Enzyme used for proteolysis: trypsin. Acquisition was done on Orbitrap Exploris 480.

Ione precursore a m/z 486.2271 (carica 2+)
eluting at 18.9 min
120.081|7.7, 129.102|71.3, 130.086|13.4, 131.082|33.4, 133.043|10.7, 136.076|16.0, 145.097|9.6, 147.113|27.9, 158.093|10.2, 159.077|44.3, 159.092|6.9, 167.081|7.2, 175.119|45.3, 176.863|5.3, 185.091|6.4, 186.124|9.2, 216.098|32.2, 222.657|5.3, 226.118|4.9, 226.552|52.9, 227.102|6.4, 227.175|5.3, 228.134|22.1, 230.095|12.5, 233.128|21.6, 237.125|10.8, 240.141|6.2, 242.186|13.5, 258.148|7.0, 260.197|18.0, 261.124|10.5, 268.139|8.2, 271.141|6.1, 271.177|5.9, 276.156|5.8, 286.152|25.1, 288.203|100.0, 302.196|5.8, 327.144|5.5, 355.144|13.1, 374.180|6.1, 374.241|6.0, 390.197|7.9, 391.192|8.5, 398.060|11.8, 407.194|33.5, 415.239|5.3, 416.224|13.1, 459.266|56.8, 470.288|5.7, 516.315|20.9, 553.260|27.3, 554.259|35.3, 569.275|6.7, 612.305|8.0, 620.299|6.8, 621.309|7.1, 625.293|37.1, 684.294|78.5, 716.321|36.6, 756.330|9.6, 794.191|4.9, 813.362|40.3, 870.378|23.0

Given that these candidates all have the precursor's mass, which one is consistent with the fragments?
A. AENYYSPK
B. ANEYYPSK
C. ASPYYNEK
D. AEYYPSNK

Pick C, ASPYYNEK.

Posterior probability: 99%
Peaks accounted for: 129.102: y1-H2O, 130.086: y1-NH3, 131.082: a2, 136.076: imm(Y), 147.113: y1, 159.077: b2, 228.134: a3, 258.148: y2-H2O, 276.156: y2, 390.197: y3, 407.194: y6²⁺, 553.260: y4, 716.321: y5, 813.362: y6